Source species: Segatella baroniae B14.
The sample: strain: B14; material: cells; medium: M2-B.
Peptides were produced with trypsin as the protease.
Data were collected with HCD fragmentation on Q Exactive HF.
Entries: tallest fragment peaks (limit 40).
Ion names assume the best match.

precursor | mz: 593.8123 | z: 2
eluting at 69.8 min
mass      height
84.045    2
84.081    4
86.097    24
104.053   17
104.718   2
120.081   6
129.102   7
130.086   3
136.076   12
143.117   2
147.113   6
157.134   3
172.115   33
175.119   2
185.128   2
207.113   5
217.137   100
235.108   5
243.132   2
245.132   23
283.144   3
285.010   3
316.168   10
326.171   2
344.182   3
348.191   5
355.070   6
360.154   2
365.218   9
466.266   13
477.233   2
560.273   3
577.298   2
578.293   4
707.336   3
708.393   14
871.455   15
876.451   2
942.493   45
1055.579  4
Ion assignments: 84.045 [E-H2O immonium] | 84.081 [K-NH3 immonium] | 86.097 [L/I immonium] | 104.053 [M immonium] | 120.081 [F immonium] | 129.102 [y1-H2O+] | 130.086 [y1-NH3+] | 136.076 [Y immonium] | 147.113 [y1+] | 157.134 [internal-IA-CO] | 185.128 [internal-IA] | 207.113 [internal-AY-CO] | 217.137 [a2+] | 235.108 [internal-AY] | 243.132 [internal-LE] | 245.132 [b2+] | 316.168 [b3+] | 326.171 [internal-LET-H2O] | 344.182 [internal-LET] | 348.191 [y3-NH3+] | 365.218 [y3+] | 466.266 [y4+] | 477.233 [internal-AYLE] | 577.298 [y5-H2O+] | 708.393 [y6+] | 871.455 [y7+] | 942.493 [y8+] | 1055.579 [y9+]
Top hit: MIAYLETFAK
Confidence in the match: secure, 99%
Also possible: nothing close
Mods: none | Elemental formula: C56H87N11O15S | Mass error: -0.3 ppm | Matched intensity: 84% | Backbone bonds with an ion: 7 of 9 | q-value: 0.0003 | Organism: Segatella baroniae | Measured neutral mass: 1185.610 Da | Order not fixed by the main ion series: L5-E6, F8-A9